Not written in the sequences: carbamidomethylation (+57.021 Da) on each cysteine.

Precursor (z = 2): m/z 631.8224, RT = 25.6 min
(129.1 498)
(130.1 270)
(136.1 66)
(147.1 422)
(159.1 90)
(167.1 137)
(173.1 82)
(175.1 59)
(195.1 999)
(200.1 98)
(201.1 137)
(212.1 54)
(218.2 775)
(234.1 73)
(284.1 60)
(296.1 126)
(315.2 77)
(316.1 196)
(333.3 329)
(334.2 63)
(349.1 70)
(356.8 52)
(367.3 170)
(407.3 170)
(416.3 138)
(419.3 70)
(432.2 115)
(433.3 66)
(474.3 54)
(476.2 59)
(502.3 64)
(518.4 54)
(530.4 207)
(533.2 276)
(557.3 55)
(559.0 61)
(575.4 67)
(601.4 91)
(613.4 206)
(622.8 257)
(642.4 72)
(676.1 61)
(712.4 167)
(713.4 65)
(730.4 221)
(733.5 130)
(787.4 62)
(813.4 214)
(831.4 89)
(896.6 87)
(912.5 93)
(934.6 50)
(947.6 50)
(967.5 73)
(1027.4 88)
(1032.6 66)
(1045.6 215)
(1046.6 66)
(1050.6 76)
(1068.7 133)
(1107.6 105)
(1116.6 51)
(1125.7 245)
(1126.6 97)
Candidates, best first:
  HGTAYTVTVDAK	0.99
Elemental formula: C55H87N15O19 | Precursor mass error: -0.0 ppm | Matched intensity: 79% | Bonds covered: 10 of 11 | Protein: Riboflavin biosynthesis protein RibBA (ribAB, I7GAE8) | Species: Mycolicibacterium smegmatis | Neutral mass: 1261.630 Da | Residues the ladder does not order: T6-V7
Assigned peaks: 195.1 b2+; 218.2 y2+; 129.1 y1-H2O+; 147.1 y1+; 333.3 y3+; 533.2 y5+; 622.8 prec-H2O++; 1125.7 y11+; 730.4 b7+; 1045.6 b10+; 813.4 b8-H2O+; 530.4 b5+; 613.4 b6-H2O+; 316.1 y3-NH3+ or b6++; 367.3 b4+; 712.4 b7-H2O+; 416.3 b8++; 167.1 a2+; 201.1 y2-NH3+; 1068.7 y10+; 733.5 y7+; 296.1 b3+; 432.2 y4+; 1107.6 y11-H2O+; 200.1 y2-H2O+; 1126.6 y11+ iso1; 912.5 b9-H2O+; 831.4 b8+; 1027.4 b10-H2O+; 896.6 y8+; 315.2 y3-H2O+; 1050.6 y10-H2O+; 967.5 y9+; 349.1 b4-H2O+; 1046.6 b10+ iso1; 136.1 imm. Y; 502.3 a5+; 1116.6 b11+

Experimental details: Sample origin: Mycolicibacterium smegmatis. Recorded for this sample: material: whole cells; medium: Middlebrook 7H9; time: mid-exponential phase (OD600 0.8); genotype: wild type. For digestion, trypsin was used. Data were collected on Orbitrap Fusion. MS2 resolution: low (0.5 m/z tolerance).